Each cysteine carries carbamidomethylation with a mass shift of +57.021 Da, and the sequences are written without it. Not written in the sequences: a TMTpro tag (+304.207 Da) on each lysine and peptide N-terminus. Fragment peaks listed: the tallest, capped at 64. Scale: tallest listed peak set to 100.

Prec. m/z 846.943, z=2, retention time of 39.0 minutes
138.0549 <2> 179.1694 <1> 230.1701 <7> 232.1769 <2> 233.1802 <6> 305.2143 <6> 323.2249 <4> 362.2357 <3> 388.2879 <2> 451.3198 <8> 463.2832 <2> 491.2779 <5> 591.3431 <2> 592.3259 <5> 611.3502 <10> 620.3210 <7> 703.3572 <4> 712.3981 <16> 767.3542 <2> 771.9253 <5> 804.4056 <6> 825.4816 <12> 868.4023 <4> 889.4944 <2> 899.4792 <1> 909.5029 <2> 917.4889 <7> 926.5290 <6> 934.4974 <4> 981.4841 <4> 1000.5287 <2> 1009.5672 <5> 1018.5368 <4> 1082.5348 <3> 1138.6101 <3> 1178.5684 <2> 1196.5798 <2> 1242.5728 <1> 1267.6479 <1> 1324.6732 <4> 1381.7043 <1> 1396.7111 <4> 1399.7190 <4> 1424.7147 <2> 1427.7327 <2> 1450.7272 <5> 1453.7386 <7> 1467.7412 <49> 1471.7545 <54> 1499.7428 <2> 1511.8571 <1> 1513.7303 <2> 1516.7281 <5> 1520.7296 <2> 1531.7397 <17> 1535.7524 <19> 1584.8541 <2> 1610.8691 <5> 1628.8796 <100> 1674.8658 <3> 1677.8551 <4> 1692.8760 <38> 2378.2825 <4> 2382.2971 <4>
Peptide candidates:
  GEEM[+15.9949]TLTCK, 0.99
Calculated mass: 1691.8719 Da | Matched intensity: 32% | Organism: Rattus norvegicus | Residues the ladder does not order: none
Annotation: 451.3198 is y1 | 611.3502 is y2 | 712.3981 is y3 | 825.4816 is y4 | 926.5290 is y5 | 362.2357 is b1 | 491.2779 is b2 | 620.3210 is b3 | 767.3542 is b4 | 868.4023 is b5 | 981.4841 is b6 | 1082.5348 is b7 | 1242.5728 is b8 | 909.5029 is y5-NH3 | 1009.5672 is y6-CH4SO | 1138.6101 is y7-CH4SO | 1267.6479 is y8-CH4SO | 703.3572 is b4-CH4SO | 804.4056 is b5-CH4SO | 917.4889 is b6-CH4SO | 1018.5368 is b7-CH4SO | 1178.5684 is b8-CH4SO | 463.2832 is a2 | 592.3259 is a3 | 1692.8760 is p | 305.2143 is whole tag

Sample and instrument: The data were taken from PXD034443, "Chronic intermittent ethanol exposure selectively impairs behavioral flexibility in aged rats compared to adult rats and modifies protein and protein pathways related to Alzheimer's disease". The sample derives from Rattus norvegicus. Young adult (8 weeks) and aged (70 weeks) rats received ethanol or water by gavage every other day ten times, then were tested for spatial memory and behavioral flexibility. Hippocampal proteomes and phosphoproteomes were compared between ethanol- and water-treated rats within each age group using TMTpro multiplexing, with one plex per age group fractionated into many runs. Sample conditions: material: hippocampus; time: aged (70 weeks old at start); tmt mix: ethanol gavage and water gavage rats; fraction: 19. For digestion, trypsin was used. Source instrument: Q Exactive HF.